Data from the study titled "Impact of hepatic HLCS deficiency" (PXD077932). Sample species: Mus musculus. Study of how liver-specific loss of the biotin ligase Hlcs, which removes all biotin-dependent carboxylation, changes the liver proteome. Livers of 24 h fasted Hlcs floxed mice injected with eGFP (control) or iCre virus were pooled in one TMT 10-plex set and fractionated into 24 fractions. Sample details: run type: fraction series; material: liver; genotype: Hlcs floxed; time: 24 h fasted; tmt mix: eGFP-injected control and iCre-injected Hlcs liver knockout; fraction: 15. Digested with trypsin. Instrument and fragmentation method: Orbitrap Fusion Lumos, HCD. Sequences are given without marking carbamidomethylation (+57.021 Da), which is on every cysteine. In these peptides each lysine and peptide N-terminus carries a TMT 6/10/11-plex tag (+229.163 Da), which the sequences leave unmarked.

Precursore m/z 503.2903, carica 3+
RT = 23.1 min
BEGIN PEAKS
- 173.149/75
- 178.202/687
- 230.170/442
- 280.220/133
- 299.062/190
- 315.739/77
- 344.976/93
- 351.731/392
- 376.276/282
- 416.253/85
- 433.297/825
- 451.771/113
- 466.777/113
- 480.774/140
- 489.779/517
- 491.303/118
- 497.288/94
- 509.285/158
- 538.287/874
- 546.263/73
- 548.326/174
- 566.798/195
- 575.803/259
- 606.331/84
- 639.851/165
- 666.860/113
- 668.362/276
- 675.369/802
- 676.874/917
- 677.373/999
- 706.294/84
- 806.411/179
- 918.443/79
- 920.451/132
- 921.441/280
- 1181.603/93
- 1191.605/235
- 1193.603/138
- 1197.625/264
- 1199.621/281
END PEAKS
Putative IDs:
  KAEDDDK: probable, 90%
Mods: only the fixed ones | Molecular formula: C56[13C]12H113N12[15N]3O22 | Monoisotopic mass: 1506.8498 Da | Mass error: -0.5 ppm | Intensity explained: 16% | Bond coverage: 4 of 6 | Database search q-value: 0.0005 | Protein's organism: Mus musculus | Observed mass: 1506.849 Da | Residues whose order the peaks leave open: A2-D4
Ions assigned:
- tag ion, 230.170
- y1+, 376.276
- y6+, 921.441
- b6++, 566.798
- b5++, 509.285
- y2+, 491.303
- b4++, 451.771
- precursor-H2O+++, 497.288
- y3+, 606.331